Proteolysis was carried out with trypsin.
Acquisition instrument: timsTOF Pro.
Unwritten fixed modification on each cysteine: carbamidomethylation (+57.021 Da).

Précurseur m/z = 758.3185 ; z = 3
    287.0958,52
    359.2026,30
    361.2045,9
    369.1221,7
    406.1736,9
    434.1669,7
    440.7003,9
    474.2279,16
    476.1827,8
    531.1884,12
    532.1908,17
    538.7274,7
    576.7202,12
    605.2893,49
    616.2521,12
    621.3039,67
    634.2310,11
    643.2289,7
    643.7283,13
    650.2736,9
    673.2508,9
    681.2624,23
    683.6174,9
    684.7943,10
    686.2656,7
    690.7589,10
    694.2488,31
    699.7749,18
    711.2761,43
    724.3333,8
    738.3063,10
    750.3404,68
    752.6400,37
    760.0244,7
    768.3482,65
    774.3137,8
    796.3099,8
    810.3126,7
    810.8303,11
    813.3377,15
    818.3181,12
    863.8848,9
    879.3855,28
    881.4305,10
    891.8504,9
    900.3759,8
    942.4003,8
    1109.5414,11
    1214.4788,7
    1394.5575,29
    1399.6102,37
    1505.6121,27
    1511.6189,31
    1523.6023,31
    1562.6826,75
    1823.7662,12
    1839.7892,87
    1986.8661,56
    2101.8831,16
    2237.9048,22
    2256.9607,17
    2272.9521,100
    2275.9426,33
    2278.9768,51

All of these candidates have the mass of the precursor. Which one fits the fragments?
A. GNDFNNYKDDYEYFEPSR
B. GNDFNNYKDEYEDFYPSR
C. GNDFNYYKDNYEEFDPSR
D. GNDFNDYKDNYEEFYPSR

GNDFNYYKDNYEEFDPSR, listed as C. b and y ions matched in the spectrum: 6 for A, 7 for B, 17 for C and 7 for D.

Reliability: confident
Peak labels: y3+ (359.20) | y4+ (474.23) | y5+ (621.30) | y6+ (750.34) | y7+ (879.39) | y11+ (1399.61) | y12+ (1562.68) | y14+ (1839.79) | y15+ (1986.87) | y16+ (2101.88) | b3+ (287.10) | b4+ (434.17) | b6+ (711.28) | b10++ (616.25) | b11+ (1394.56) | b12+ (1523.60) | b14++ (900.38) | b5-NH3+ (531.19) | b6-NH3+ (694.25) | b10-NH3+ (1214.48) | b12-H2O+ (1505.61) | b13-NH3++ (818.32) | b14-NH3++ (891.85) | a4+ (406.17) | p-NH3+++ (752.64) | p+ (2272.95)